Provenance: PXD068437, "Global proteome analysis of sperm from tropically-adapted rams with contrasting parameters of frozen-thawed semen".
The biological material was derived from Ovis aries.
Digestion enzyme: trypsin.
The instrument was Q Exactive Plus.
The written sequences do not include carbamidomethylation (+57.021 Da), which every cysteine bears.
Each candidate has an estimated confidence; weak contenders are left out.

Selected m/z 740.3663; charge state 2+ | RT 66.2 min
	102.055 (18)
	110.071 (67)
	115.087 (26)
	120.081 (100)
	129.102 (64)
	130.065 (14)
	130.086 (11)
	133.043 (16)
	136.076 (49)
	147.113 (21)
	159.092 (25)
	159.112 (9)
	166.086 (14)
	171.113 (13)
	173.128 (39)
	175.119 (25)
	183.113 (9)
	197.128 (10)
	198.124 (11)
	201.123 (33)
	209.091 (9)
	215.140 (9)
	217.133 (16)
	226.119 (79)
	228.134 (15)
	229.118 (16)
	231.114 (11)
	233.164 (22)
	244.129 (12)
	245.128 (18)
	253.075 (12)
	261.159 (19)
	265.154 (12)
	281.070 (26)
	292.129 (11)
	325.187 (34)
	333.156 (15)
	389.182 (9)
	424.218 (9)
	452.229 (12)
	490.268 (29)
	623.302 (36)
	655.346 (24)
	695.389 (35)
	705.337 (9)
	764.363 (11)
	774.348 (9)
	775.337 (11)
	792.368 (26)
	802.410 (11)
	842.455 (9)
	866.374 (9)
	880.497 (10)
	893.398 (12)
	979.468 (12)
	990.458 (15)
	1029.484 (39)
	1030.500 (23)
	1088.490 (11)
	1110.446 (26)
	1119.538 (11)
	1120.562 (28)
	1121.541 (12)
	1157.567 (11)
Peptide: DKYQAWPTPQVF [medium, 70%]
Observed mass: 1478.718 Da
Assignments: imm F at 120.081, b2-H2O at 226.119, imm Y at 136.076, int PQV at 325.187, y4 at 490.268, b6 at 792.368, imm W at 159.092, b8 at 990.458, y1 at 166.086, b2 at 244.129, y2 at 265.154, b6-NH3 at 775.337, b3-H2O at 389.182, int PTPQ at 424.218